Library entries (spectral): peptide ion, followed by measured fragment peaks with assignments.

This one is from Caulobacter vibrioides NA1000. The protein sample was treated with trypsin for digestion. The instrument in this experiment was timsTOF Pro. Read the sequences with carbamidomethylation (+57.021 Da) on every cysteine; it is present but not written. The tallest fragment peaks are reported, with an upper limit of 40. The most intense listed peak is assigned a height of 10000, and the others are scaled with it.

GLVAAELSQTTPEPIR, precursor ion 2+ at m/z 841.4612
peak 270.174 1171
peak 270.180 1151 = b3
peak 272.125 439 = internal-AAE
peak 285.190 444
peak 313.188 845
peak 313.222 698 = a4
peak 341.217 1508 = b4
peak 341.224 1448
peak 371.189 551 = internal-VAAE
peak 385.256 2837 = y3
peak 412.259 1122 = b5
peak 424.224 511
peak 442.227 1037
peak 496.278 511
peak 513.305 930 = a6
peak 514.298 600 = y4
peak 531.268 457
peak 538.316 502
peak 541.297 1938 = b6
peak 555.310 1270
peak 611.350 10000 = y5
peak 626.387 698 = a7
peak 629.328 526
peak 654.381 2065 = b7
peak 712.398 4326 = y6
peak 741.416 649 = b8
peak 795.432 455 = y7-H2O
peak 813.445 2896 = y7
peak 851.467 450 = b9-H2O
peak 869.478 723 = b9
peak 941.504 1882 = y8
peak 971.528 707
peak 1010.513 789
peak 1028.536 2314 = y9
peak 1141.619 2830 = y10
peak 1270.662 1256 = y11
peak 1341.716 1055
peak 1414.771 546
peak 1664.901 635
peak 1681.644 1365
Confidence: 0.99

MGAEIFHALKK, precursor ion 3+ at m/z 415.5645
peak 231.113 2219
peak 242.181 2039
peak 253.092 3740
peak 285.130 2123
peak 297.169 1797
peak 298.697 2328 = y5++
peak 304.176 3848
peak 310.177 4004
peak 341.143 1990
peak 350.186 2172
peak 352.150 1918
peak 352.163 3765
peak 356.172 8252 = internal-FHA
peak 363.195 1797
peak 371.195 1821 = internal-GAEI
peak 381.189 2810
peak 398.221 2739 = internal-IFH
peak 409.185 4705
peak 441.260 1809
peak 450.276 2352
peak 459.329 9375 = y4
peak 465.240 2063
peak 469.256 9023 = internal-IFHA
peak 480.253 6636
peak 508.249 6973
peak 527.228 2268
peak 528.814 2690 = y9++
peak 562.262 2207
peak 580.275 3752
peak 582.336 5645
peak 596.386 9736 = y5
peak 598.296 3606
peak 598.352 2751
peak 626.320 3162
peak 692.372 2534
peak 726.359 4126
peak 736.364 5479
peak 743.457 10000 = y6
peak 839.439 2883
peak 856.541 5513 = y7
Confidence: 0.99

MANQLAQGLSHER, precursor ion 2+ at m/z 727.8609
peak 215.117 711
peak 226.083 1093
peak 243.101 1124
peak 313.191 711
peak 314.149 1278
peak 317.127 1350 = b3
peak 335.160 814
peak 357.118 670
peak 418.198 660
peak 427.229 835 = internal-ANQL
peak 444.257 701
peak 446.185 1793
peak 513.251 784
peak 528.250 4824 = y4
peak 530.273 1515 = a5
peak 542.284 794
peak 558.272 3247 = b5
peak 570.805 804
peak 601.302 825
peak 609.802 794
peak 610.318 639
peak 612.264 732
peak 618.817 681
peak 626.821 1691 = y11++
peak 629.309 2620 = b6
peak 659.810 897
peak 662.338 1248 = y12++
peak 689.381 784
peak 698.360 4370 = y6
peak 719.358 753 = precursor-NH3++
peak 826.408 3567 = y7
peak 862.410 804
peak 897.453 9351 = y8
peak 897.486 753
peak 993.508 1041 = y9-NH3
peak 1010.533 2092 = y9
peak 1011.529 2319 = y9 isotope
peak 1012.546 825
peak 1121.575 825 = y10-NH3
peak 1454.726 10000
Confidence: 0.99